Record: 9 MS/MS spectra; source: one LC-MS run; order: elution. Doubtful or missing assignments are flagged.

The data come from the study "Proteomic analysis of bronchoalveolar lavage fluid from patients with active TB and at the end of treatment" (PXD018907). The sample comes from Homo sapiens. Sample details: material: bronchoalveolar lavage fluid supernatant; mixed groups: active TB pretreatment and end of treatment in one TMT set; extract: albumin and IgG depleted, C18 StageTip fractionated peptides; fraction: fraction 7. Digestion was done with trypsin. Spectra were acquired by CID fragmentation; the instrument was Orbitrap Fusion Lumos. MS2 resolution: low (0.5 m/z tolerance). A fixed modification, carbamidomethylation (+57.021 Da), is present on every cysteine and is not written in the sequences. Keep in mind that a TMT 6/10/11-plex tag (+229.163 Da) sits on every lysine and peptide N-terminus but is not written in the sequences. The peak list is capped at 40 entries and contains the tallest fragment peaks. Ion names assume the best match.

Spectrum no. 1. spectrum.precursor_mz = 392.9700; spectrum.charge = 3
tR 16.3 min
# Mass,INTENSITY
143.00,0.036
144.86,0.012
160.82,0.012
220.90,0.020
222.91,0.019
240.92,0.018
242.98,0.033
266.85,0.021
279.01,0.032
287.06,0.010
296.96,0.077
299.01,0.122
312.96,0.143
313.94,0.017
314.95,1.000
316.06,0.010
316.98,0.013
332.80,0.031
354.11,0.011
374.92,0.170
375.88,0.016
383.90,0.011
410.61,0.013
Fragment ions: none
Leading candidate: no reliable match
Measured neutral mass: 1175.888 Da

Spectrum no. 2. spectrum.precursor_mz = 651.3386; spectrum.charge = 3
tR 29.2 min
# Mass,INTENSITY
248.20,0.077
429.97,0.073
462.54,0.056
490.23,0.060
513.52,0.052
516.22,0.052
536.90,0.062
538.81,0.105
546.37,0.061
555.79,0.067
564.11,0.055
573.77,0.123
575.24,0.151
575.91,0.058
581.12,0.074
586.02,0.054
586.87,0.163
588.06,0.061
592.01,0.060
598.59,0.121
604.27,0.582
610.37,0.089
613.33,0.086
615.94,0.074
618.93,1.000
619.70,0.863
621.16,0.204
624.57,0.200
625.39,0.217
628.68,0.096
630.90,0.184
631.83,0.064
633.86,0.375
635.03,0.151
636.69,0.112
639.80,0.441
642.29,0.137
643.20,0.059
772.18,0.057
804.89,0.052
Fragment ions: none
Leading candidate: no reliable match
Measured neutral mass: 1950.994 Da

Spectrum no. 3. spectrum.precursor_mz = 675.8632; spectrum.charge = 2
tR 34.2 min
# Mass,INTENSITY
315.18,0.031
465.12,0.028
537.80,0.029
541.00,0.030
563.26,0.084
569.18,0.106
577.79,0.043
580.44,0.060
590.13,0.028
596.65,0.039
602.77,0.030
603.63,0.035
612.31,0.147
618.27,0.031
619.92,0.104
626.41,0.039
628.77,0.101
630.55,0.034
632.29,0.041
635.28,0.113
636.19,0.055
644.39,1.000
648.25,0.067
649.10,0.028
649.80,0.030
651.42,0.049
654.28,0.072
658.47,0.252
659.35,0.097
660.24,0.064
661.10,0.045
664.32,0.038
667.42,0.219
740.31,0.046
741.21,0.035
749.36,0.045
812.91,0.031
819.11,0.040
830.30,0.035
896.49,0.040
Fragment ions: none
Leading candidate: no reliable match
Measured neutral mass: 1349.712 Da

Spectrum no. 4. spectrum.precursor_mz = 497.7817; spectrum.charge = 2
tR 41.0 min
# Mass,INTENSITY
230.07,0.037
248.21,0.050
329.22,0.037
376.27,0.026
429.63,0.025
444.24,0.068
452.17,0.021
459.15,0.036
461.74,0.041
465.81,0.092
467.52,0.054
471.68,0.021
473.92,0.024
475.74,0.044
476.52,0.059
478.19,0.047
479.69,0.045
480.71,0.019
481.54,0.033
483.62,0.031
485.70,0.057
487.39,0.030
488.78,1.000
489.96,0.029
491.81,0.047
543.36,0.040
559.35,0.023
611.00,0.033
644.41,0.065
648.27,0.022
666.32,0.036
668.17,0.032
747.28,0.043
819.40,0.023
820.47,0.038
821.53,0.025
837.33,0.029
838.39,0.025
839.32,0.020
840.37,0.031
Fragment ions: none
Leading candidate: no reliable match
Measured neutral mass: 993.549 Da

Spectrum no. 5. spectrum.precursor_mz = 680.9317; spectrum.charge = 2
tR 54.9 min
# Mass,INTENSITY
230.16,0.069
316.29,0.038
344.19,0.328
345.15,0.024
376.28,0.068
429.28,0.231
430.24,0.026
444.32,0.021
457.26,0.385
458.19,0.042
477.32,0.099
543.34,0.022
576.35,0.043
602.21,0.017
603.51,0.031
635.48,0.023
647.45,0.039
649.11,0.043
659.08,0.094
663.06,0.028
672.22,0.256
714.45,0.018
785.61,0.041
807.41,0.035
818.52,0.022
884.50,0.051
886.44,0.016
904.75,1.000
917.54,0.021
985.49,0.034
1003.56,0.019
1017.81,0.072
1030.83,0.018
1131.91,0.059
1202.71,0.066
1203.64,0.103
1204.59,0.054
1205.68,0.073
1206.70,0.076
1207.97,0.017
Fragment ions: 376.28 y1, 603.51 y4, 818.52 y6, 917.54 y7, 444.32 b2, 543.34 b3, 985.49 b8, 672.22 parent-H2O(2+)
Leading candidate: TIVQSGGIK
Posterior probability: 70%
Close rivals: none
Measured neutral mass: 1359.849 Da

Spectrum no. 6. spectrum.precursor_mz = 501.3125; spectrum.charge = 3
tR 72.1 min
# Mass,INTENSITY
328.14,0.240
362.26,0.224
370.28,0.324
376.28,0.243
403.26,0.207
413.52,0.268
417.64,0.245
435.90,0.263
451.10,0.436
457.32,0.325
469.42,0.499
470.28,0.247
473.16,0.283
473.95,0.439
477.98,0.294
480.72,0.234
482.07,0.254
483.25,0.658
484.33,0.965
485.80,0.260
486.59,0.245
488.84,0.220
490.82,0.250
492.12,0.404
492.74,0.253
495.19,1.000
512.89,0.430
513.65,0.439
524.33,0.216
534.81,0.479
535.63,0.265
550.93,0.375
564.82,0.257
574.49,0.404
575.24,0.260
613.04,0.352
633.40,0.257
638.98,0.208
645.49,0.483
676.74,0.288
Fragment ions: none
Leading candidate: unidentified
Measured neutral mass: 1500.916 Da

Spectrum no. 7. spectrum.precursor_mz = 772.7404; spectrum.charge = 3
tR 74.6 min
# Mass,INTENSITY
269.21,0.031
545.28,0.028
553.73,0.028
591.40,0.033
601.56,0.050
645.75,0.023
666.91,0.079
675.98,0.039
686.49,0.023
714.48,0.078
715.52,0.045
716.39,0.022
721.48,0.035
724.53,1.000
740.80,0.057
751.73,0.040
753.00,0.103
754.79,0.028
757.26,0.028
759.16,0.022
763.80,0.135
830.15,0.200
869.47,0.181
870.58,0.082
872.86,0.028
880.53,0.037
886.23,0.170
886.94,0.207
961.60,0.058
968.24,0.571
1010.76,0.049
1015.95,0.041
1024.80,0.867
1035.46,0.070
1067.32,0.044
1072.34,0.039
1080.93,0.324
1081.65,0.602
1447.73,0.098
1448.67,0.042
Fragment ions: none
Leading candidate: no reliable match
Measured neutral mass: 2315.199 Da

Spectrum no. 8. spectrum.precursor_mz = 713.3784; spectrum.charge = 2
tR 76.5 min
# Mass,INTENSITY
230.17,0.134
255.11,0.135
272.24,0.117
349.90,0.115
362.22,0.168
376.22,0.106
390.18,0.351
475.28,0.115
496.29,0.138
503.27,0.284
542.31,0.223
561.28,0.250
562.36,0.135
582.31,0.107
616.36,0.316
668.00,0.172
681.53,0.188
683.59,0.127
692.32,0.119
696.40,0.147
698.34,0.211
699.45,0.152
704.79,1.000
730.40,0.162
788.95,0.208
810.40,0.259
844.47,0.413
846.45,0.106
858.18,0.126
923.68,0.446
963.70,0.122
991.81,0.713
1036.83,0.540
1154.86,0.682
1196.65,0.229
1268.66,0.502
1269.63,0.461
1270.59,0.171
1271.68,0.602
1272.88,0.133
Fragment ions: none
Leading candidate: no confident match
Measured neutral mass: 1424.742 Da

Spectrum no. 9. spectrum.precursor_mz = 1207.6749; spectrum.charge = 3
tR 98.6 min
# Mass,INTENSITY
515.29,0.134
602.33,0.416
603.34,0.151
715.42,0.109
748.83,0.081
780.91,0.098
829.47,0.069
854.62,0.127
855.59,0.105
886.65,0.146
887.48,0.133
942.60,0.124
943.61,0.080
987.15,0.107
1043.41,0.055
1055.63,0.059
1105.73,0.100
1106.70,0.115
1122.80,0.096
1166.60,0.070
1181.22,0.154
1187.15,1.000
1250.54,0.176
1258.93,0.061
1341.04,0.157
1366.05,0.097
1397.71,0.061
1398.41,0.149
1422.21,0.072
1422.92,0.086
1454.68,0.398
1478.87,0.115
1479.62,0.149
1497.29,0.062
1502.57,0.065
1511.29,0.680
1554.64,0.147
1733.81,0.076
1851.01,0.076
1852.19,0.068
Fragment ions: 602.33 y3, 715.42 y4, 942.60 y6, 1105.73 y7, 515.29 b3, 829.47 b6, 1055.63 b8, 780.91 b10(2+), 886.65 b12(2+), 1043.41 b15(2+), 1258.93 b20(2+), 1397.71 b22(2+), 603.34 y3 iso1, 943.61 y6 iso1
Leading candidate: AVDQSVLLM[Oxidation]KPDAELSASSVYNLLPEK
Posterior probability: 90%
Close rivals: none
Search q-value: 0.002
Measured neutral mass: 3620.003 Da